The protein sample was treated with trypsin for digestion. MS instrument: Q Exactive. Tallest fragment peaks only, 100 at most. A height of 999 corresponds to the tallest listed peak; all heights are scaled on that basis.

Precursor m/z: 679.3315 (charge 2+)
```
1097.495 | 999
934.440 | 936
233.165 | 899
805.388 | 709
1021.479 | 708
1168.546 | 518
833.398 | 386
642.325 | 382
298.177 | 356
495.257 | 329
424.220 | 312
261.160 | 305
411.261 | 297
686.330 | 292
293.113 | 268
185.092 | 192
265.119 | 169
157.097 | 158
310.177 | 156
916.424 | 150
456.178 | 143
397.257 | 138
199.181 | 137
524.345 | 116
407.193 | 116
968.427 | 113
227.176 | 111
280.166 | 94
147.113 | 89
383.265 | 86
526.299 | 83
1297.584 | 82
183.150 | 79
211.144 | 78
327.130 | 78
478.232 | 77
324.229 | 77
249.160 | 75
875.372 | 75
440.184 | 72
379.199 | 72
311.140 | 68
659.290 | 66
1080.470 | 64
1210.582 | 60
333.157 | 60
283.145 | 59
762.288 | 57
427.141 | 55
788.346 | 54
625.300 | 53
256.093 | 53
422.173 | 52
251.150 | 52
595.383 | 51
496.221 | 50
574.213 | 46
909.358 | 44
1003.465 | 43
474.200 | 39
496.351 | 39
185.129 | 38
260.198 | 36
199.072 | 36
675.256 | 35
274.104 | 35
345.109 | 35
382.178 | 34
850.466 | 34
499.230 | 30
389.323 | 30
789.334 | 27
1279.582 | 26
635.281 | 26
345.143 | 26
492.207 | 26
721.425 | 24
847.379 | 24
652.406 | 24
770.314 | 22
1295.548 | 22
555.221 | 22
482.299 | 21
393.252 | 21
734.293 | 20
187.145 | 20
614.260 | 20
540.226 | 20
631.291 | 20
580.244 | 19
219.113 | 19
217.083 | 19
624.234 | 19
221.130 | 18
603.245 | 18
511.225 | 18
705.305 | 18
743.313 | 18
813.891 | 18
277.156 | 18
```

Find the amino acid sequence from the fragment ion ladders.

Charge 2+ and m/z 679.3315 put the neutral mass of the precursor at 1356.648 Da.

We read the y series from the C-terminus, starting from water plus a proton (19.018):
y1 147.113: +128.095 = K
y2 310.177: +163.064 = Y
y4 495.257: +185.080 = a gap consistent with A + N, or G + Q
y5 642.325: +147.068 = F
y6 805.388: +163.063 = Y
y8 1097.495: +292.107 = a gap consistent with E + Y
y9 1210.582: +113.087 = L/I
The last y ion falls 147.07 short of MH+, which corresponds to F

For the b series, read from the N-terminus and start from a proton (1.007):
b2 261.160: +260.153 = a gap consistent with F + L/I
b3 424.220: +163.060 = Y
b? 934.440: +510.220 = a gap of unknown composition
Last b -> MH+ - H2O (whole peptide): 405.21 = a gap of unknown composition

Across the two ladders, b 424.220 to the complement of y 805.388: 129.05 = E
Across the two ladders, b 934.440 to the complement of y 495.257: 71.03 = A
Across the two ladders, b 934.440 to the complement of y 310.177: 114.05 = N

The matched sequence, FLYEYFANYK, has a theoretical mass of 1356.639 Da. The steps do not tell L from I, so the letters chosen there are not shown by the ladders.

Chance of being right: 0.99
Marked peaks: 1097.495: y8 | 934.440: b7 | 233.165: a2 | 805.388: y6 | 642.325: y5 | 495.257: y4 | 424.220: b3 | 261.160: b2 | 293.113: int(YE) | 265.119: int(YE-28) | 310.177: y2 | 916.424: b7-18 | 456.178: int(YEY) | 407.193: y3-17 | 147.113: y1 | 478.232: y4-17 | 249.160: int(LY-28) | 440.184: int(EYF) | 311.140: int(YF) | 1080.470: y8-17 | 1210.582: y9 | 333.157: int(FAN) | 283.145: int(YF-28) | 625.300: y5-17 | 422.173: int(EYF-18) | 496.221: int(YFAN) | 382.178: int(YFA) | 219.113: int(FA) | 603.245: int(YEYF) | 277.156: int(LY)